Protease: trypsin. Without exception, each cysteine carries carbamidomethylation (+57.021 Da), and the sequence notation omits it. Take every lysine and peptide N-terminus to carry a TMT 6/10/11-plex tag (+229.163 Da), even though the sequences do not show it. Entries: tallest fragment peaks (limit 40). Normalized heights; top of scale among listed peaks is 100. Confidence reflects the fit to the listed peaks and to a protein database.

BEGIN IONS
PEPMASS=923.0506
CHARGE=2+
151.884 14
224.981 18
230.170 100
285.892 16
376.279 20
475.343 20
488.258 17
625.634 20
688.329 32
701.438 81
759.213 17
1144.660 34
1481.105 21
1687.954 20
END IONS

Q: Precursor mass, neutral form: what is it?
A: Take the m/z, subtract 1.00728, multiply what remains by 2, and you get 1844.087 Da.

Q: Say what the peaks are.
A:
376.279  y1 +K
475.343  y2 +V
701.438  y4 +PE
488.258  b2 +EE
688.329  b4 +AE
1144.660  b6 +VK
230.170  whole tag

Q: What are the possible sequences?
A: EEAEVKPEVK, probability 0.99

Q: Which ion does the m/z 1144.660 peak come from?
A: Assignment for m/z 1144.660: b6, i.e. the first 6 residues (EEAEVK), charge 1+.

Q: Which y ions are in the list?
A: y1, y2 and y4.